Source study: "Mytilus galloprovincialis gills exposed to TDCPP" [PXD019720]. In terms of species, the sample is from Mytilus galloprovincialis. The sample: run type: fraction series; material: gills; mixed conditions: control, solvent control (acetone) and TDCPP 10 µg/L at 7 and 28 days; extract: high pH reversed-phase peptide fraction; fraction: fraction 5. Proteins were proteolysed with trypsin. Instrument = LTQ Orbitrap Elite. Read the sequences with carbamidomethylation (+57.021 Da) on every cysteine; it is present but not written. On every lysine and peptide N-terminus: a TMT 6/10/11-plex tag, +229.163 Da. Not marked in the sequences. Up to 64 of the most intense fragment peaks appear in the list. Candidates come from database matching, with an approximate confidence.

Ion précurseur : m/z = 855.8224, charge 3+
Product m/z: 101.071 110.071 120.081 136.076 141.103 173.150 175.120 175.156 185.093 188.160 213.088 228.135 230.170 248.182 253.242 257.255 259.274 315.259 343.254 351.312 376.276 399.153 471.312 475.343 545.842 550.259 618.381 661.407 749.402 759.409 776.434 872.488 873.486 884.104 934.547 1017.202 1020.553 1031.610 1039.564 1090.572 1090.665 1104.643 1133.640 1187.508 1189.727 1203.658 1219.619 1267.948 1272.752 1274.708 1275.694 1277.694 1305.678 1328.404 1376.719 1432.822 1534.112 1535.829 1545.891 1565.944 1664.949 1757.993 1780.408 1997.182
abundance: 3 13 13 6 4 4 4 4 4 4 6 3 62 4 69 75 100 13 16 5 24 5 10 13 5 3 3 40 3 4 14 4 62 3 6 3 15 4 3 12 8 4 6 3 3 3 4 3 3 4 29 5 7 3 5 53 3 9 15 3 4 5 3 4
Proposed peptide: IQFKDVAGDIFPDGEVK [0.99]
Modifications: only the fixed ones; Elemental formula: C110[13C]12H192N23[15N]3O33; Matched intensity: 49%; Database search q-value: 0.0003; Observed mass: 2564.445 Da
Explained peaks: imm. Q 101.071 | imm. F 120.081 | int VAG 228.135 | whole tag 230.170 | a1 315.259 | b1 343.254 | y1 376.276 | int PDGE 399.153 | b2 471.312 | y2 475.343 | b5^2 545.842 | b3 618.381 | y4 661.407 | y5-17 759.409 | y5 776.434 | y6 873.486 | y7 1020.553 | y15-17^2 1039.564 | b5 1090.665 | y8 1133.640 | b6 1189.727 | y10 1305.678 | y11 1376.719 | b9 1432.822 | b10 1545.891